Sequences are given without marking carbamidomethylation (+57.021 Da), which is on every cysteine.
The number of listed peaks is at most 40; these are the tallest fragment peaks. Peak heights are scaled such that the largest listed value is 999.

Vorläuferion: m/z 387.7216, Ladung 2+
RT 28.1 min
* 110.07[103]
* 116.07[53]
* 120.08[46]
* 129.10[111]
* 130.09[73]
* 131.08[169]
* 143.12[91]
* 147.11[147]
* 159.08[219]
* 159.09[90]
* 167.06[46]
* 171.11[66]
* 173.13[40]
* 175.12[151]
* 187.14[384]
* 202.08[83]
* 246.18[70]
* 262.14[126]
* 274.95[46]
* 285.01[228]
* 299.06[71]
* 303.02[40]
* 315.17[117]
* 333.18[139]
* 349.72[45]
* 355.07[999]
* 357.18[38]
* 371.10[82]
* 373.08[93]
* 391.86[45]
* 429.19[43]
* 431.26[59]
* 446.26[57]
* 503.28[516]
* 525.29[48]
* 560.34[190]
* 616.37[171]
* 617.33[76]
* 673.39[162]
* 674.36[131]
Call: TGIGLADK (99%)
Calculated mass: 773.4283 Da; Error: +0.4 ppm; Intensity explained: 37%; Cleavages seen: 7 of 7; Organism: Phaffia rhodozyma; Order not shown by the fragments: none
Assignments: y1 147.11, y2 262.14, y3 333.18, y4 446.26, y5 503.28, y6 616.37, y7 673.39, b2 159.08, y1-H2O 129.10, y1-NH3 130.09, y3-H2O 315.17, a2 131.08, int GLAD 357.18

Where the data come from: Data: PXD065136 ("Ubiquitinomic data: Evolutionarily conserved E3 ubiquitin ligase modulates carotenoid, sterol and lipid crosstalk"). Organism of origin: Phaffia rhodozyma. Sample conditions: strain: CBS 6938; genotype: wild type; material: cells; time: 12 h culture; extract: K-ε-GG ubiquitin remnant peptide enrichment. Peptides were generated by digestion with trypsin. Run on Q Exactive HF-X, fragmented with HCD.